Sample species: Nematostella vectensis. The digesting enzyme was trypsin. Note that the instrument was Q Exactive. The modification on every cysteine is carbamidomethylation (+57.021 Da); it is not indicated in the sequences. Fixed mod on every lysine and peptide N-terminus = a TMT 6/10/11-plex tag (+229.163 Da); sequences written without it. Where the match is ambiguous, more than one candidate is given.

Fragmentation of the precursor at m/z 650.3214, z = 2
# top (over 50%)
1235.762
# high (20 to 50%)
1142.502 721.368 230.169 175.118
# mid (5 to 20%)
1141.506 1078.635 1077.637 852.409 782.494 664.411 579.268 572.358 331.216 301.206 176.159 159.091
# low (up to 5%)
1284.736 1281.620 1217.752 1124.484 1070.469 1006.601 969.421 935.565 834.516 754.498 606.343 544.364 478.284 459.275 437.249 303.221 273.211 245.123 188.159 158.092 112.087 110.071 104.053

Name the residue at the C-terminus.
R = arginine.

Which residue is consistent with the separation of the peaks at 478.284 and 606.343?
The gap comes to 128.059. The residue that fits is glutamine (Q), residue mass 128.059.

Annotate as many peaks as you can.
y1 +R 175.12, y4 +MWS 579.27, y7 +FQD 969.42, b1 +T 331.22, b2 +F 478.28, b3 +Q 606.34, b4 +D 721.37, b5 +M 852.41, y1-NH3 158.09, y2-NH3 245.12, a1 303.22, imm M 104.05, imm R-NH3 112.09, imm W 159.09, intact tag 230.17

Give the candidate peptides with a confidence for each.
TFQDMWSR
Estimated probability: 99%
Next best: n/a

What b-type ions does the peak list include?
b1, b2, b3, b4 and b5.

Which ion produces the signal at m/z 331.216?
Peak m/z 331.216 -> b1: the first residue (T), charge 1+.